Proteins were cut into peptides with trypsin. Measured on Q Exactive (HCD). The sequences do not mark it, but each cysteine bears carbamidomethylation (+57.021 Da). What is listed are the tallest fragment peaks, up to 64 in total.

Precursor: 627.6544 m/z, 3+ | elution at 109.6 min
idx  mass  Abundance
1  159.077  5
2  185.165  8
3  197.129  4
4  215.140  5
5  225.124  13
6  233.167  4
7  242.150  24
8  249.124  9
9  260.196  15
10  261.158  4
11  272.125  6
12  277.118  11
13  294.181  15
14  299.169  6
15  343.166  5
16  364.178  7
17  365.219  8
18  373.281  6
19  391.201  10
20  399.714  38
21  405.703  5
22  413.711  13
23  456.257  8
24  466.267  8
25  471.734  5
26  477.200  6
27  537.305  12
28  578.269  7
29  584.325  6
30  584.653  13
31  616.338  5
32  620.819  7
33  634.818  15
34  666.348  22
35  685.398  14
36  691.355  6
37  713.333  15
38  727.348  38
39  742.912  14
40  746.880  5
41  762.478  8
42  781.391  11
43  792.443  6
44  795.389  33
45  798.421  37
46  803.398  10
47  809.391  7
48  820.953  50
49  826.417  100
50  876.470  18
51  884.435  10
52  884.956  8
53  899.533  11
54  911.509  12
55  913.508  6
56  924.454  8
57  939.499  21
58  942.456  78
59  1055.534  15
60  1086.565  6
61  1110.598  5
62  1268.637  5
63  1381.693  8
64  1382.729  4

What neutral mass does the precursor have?
1879.941 Da [(m/z − 1.00728) × 3].

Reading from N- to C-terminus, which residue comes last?
It is lysine (K).

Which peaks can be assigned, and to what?
mz,ion
826.417,b7
942.456,y8
727.348,b6
798.421,a7
795.389,y7
666.348,y6
939.499,b8
294.181,y2
1055.534,y9
413.711,b7^2+
225.124,y4-NH3^2+
537.305,y5
911.509,a8
277.118,internal FE
884.435,y15^2+
249.124,internal FE-CO
365.219,y3
466.267,y4
924.454,y8-H2O
364.178,b6^2+
809.391,b7-NH3
1086.565,b9
477.200,internal FEEA
471.734,y8^2+
1268.637,y11
261.158,internal IF

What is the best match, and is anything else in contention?
INNRDNVIFEEATAFK
Assignment confidence: 0.99
Further peaks fit a co-eluting peptide: LQGVDINDKHFEIIIK, charge 3, m/z 628.02; its peaks: b2 242.150, y2 260.196, b3 299.169, y3 373.281, y6 762.478, y7 899.533